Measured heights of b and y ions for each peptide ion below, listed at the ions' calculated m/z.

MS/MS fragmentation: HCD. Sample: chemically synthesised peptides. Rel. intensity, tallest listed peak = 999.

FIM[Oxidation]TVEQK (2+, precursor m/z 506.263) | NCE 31
147.1128 85 y1
261.1598 272 b2
275.1714 194 y2
376.1864 43 y6(2+)
404.2140 164 y3
408.1952 107 b3
432.7284 114 y7(2+)
503.2824 150 y4
509.2428 27 b4
604.3301 445 y5
608.3112 6 b5
737.3538 5 b6
751.3655 999 y6
864.4495 105 y7

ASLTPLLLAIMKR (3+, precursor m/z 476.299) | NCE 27
159.0764 121 b2
175.1190 36 y1
272.1605 21 b3
303.2139 15 y2
309.6914 18 y5(2+)
373.2082 53 b4
422.7755 26 y7(2+)
434.2544 42 y3
479.3175 52 y8(2+)
527.8439 999 y9(2+)
547.3384 71 y4
578.3677 461 y10(2+)
618.3755 145 y5
634.9098 210 y11(2+)
678.4258 137 y12(2+)
731.4597 143 y6
844.5437 134 y7
957.6277 43 y8
1054.6805 92 y9

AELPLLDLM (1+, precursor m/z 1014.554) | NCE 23
201.0870 10 b2
263.1424 7 y2
314.1711 46 b3
411.2238 61 b4
491.2534 35 y4
524.3079 241 b5
637.3920 498 b6
701.3902 999 y6
752.4189 455 b7
814.4743 195 y7
865.5029 659 b8

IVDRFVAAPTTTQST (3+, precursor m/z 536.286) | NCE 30
120.0655 564 y1
207.0975 398 y2
213.1598 163 b2
316.1818 34 b5(2+)
335.1561 132 y3
365.7159 65 b6(2+)
401.2345 57 b7(2+)
436.2038 35 y4
436.7531 59 b8(2+)
484.2878 27 b4
485.2794 64 b9(2+)
535.8033 49 b10(2+)
631.3562 115 b5
730.4246 241 b6
735.3519 107 y7
801.4617 513 b7
872.4988 999 b8
1070.5994 52 b10
1272.6947 39 b12

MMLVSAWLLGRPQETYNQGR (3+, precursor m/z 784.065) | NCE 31
175.1190 51 y1
232.1404 8 y2
263.0883 465 b2
376.1723 328 b3
475.2407 32 b4
546.7571 25 y9(2+)
562.2728 9 b5
624.8076 79 y10(2+)
633.3099 10 b6
637.3052 13 y5
653.3184 248 y11(2+)
709.8604 192 y12(2+)
738.3529 33 y6
766.4024 222 y13(2+)
859.4421 405 y14(2+)
894.9606 270 y15(2+)
932.4733 8 b8
938.4766 955 y16(2+)
938.9761 999 b16(2+)
988.0109 425 y17(2+)
1044.5529 368 y18(2+)
1045.5573 283 b9
1092.5068 94 y9
1110.0731 60 y19(2+)

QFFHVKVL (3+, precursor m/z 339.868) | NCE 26
132.1019 567 y1
231.1703 153 y2
276.1343 9 b2
298.2000 738 y5(2+)
359.2653 230 y3
371.7342 999 y6(2+)
394.2161 35 b6(2+)
443.7503 229 b7(2+)
445.2683 244 y7(2+)
458.3337 285 y4
595.3926 221 y5
742.4610 22 y6

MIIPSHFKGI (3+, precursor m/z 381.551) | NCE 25
132.1019 55 y1
189.1234 92 y2
245.1318 125 b2
301.1765 69 y5(2+)
317.2183 53 y3
344.6925 58 y6(2+)
358.2159 14 b3
393.2189 999 y7(2+)
449.7609 270 y8(2+)
464.2867 90 y4
506.3029 13 y9(2+)
601.3456 94 y5
688.3777 121 y6
785.4304 442 y7
898.5145 7 y8